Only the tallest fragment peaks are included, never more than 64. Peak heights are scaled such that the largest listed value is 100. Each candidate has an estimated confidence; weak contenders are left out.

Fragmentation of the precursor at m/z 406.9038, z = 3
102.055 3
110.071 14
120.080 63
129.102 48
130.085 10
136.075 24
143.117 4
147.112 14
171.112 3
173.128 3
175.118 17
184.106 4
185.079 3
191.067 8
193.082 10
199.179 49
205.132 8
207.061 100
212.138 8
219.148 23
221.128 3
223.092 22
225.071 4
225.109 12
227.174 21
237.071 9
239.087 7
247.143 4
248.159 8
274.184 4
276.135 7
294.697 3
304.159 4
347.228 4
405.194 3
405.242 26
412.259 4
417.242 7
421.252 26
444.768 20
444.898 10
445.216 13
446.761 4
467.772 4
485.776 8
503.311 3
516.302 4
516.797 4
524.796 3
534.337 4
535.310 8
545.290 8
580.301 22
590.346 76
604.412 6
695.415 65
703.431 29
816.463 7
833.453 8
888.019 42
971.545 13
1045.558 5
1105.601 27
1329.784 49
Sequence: LGSKGNQIFVR, toss-up; alternatively IGSKGNQIFVR, long shot
I/L variants: identical fragment masses.
Labelled peaks under the best match:
m/z 120.080: imm F
m/z 1105.601: y10
m/z 421.252: y3
m/z 175.118: y1
m/z 833.453: y7
m/z 534.337: y4
m/z 274.184: y2
m/z 143.117: a2
m/z 524.796: y9++
m/z 171.112: b2

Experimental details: Organisms in this study: Homo sapiens and Mus musculus. Sample conditions: method: HCD, Orbitrap MS/MS peak list (MaxQuant). The peptides come from proteins digested with trypsin. Fragment peaks have been charge-reduced to 1+ wherever their charge could be determined.